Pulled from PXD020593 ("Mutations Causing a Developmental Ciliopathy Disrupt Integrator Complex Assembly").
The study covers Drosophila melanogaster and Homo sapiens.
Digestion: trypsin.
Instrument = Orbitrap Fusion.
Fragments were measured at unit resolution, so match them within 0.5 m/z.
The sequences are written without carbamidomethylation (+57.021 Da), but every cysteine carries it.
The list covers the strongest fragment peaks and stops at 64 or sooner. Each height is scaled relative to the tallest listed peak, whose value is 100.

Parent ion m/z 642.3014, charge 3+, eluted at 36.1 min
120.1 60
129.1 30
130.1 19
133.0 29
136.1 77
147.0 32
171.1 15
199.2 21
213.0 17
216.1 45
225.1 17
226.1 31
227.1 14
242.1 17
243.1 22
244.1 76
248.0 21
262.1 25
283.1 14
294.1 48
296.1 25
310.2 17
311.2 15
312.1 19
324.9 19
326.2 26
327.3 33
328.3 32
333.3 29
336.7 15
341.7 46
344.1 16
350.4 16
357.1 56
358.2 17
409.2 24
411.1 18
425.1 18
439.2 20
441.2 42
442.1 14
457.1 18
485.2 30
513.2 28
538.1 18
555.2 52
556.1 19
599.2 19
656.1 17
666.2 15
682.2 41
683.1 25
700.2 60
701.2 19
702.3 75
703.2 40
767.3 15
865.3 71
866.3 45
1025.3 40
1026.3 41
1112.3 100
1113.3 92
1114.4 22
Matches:
1) NEIQNTLSCYFNFFK [high]
Chemical formula: C88H125N21O26S | Calculated monoisotopic mass: 1923.8825 Da | Share of listed intensity explained: 58% | Protein match: Integrator complex subunit 1 (IntS1, Q9W1C5) | Position in protein: 1751-1765 | Species: Drosophila melanogaster | Neutral mass: 1923.882 Da
Assignments:
120.1 60 imm. F
129.1 30 y1-H2O
130.1 19 n/a
133.0 29 n/a
136.1 77 imm. Y
147.0 32 y1
171.1 15 n/a
199.2 21 n/a
213.0 17 n/a
216.1 45 a2
225.1 17 n/a
226.1 31 b2-H2O
227.1 14 n/a
242.1 17 n/a
243.1 22 n/a
244.1 76 b2
248.0 21 n/a
262.1 25 n/a
283.1 14 n/a
294.1 48 y2
296.1 25 n/a
310.2 17 n/a
311.2 15 n/a
312.1 19 n/a
324.9 19 n/a
326.2 26 n/a
327.3 33 n/a
328.3 32 n/a
333.3 29 n/a
336.7 15 n/a
341.7 46 n/a
344.1 16 n/a
350.4 16 n/a
357.1 56 b3
358.2 17 b3 M+1
409.2 24 n/a
411.1 18 n/a
425.1 18 n/a
439.2 20 n/a
441.2 42 y3
442.1 14 y3 M+1
457.1 18 n/a
485.2 30 b4
513.2 28 y7^2
538.1 18 y4-NH3
555.2 52 y4
556.1 19 y4 M+1
599.2 19 b5
656.1 17 n/a
666.2 15 n/a
682.2 41 b6-H2O
683.1 25 n/a
700.2 60 b6
701.2 19 b6 M+1
702.3 75 y5
703.2 40 y5 M+1
767.3 15 n/a
865.3 71 y6
866.3 45 y6 M+1
1025.3 40 y7
1026.3 41 n/a
1112.3 100 y8
1113.3 92 n/a
1114.4 22 n/a